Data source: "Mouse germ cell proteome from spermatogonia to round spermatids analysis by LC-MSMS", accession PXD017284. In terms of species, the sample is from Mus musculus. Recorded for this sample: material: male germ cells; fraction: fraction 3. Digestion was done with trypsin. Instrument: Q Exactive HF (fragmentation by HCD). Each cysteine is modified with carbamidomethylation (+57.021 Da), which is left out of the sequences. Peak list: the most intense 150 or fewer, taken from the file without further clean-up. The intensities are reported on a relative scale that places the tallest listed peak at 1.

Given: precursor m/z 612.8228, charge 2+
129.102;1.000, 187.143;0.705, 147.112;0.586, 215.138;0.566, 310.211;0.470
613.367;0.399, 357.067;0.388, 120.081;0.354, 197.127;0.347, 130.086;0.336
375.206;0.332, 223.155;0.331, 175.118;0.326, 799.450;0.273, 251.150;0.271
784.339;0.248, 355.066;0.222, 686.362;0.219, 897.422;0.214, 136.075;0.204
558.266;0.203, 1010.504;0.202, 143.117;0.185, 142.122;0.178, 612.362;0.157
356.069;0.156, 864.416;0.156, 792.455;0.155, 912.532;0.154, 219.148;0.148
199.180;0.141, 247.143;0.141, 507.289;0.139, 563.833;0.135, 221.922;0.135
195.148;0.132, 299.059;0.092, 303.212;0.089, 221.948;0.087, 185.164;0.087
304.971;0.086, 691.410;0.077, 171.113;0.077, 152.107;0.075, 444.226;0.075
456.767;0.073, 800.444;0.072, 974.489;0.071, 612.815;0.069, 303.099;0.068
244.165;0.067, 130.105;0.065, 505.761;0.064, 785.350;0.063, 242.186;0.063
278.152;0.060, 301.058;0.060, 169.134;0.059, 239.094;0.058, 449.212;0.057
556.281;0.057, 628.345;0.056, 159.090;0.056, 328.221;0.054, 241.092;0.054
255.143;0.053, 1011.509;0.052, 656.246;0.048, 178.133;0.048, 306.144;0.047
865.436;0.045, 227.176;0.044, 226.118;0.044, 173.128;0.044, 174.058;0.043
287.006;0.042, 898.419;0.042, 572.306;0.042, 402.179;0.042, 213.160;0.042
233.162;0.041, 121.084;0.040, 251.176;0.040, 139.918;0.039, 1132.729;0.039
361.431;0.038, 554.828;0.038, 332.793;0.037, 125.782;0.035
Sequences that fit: {"LTLLKNS[+79.9663]PMK": "98%"}
Modified residues: phosphorylation on S7; Formula: C51H94N13O17PS; Error: -3.1 ppm; Bonds covered: 8 of 9; Source protein: Replication factor C subunit 1 (Rfc1, P35601); Species: Mus musculus; Measured neutral mass: 1223.631 Da; Residues whose order the peaks leave open: N6-S7
Assignments: [(129.102, "y1-H2O"), (130.086, "y1-NH3"), (130.105, "y1-H2O iso1"), (147.112, "y1"), (187.143, "a2"), (197.127, "b2-H2O"), (199.180, "int(LL-CO)"), (215.138, "b2"), (227.176, "int(LL)"), (242.186, "int(LK)"), (278.152, "y2"), (310.211, "b3-H2O"), (328.221, "b3"), (375.206, "y3"), (444.226, "y4-H3PO4"), (449.212, "y7++"), (456.767, "y8-H3PO4++"), (505.761, "y8++"), (507.289, "y9-H3PO4++"), (556.281, "y9++"), (558.266, "y5-H3PO4"), (563.833, "prec-H3PO4++"), (656.246, "y5"), (686.362, "y6-H3PO4"), (784.339, "y6"), (799.450, "y7-H3PO4"), (897.422, "y7"), (898.419, "y7 iso1"), (912.532, "y8-H3PO4"), (1010.504, "y8"), (1011.509, "y8 iso1")]